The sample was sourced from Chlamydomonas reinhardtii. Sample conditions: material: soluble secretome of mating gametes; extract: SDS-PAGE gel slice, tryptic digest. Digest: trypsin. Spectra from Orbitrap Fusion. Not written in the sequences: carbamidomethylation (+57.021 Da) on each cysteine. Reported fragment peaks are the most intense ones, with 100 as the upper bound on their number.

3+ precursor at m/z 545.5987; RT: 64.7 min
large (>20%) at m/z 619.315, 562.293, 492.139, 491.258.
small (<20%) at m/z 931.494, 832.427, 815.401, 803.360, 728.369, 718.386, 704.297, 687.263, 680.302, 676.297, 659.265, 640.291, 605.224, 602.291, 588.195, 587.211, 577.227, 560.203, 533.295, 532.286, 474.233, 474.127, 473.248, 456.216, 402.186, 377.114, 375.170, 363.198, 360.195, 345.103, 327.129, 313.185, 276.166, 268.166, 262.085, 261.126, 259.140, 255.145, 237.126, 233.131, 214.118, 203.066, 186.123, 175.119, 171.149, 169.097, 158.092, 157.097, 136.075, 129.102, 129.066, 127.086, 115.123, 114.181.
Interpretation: DDNM[+15.9949]IVVNVGAQSTR
Reliability: 99%
Mods: oxidation on M4; Theoretical neutral mass: 1633.7730 Da; Error: +0.8 ppm; Bond coverage: 12 of 14; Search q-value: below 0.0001
Marked peaks: internal GA 129.07, internal VG-CO 129.10, internal VG 157.10, y(1)-NH3+ 158.09, y(1)+ 175.12, internal VN-CO 186.12, a(2)+ 203.07, internal VN 214.12, internal M[+15.9949]I-CO 233.13, y(4)-H2O++ 237.13, y(2)-NH3+ 259.14, internal M[+15.9949]I 261.13, internal NM[+15.9949] 262.09, y(2)+ 276.17, internal VVN 313.19, b(3)+ 345.10, internal M[+15.9949]IV 360.20, y(3)+ 363.20, internal NM[+15.9949]I 375.17, internal DNM[+15.9949] 377.11, y(4)-H2O+ 473.25, b(4)-H2O+ 474.13, y(4)-NH3+ 474.23, y(4)+ 491.26, b(4)+ 492.14, y(5)+ 562.29, a(5)+ 577.23, b(5)-H2O+ 587.21, b(5)-NH3+ 588.20, y(6)-NH3+ 602.29, b(5)+ 605.22, y(6)+ 619.32, b(6)-CH4SO+ 640.29, a(6)+ 676.30, b(6)-NH3+ 687.26, b(6)+ 704.30, y(7)+ 718.39, b(7)+ 803.36, y(8)-NH3+ 815.40, y(8)+ 832.43, y(9)+ 931.49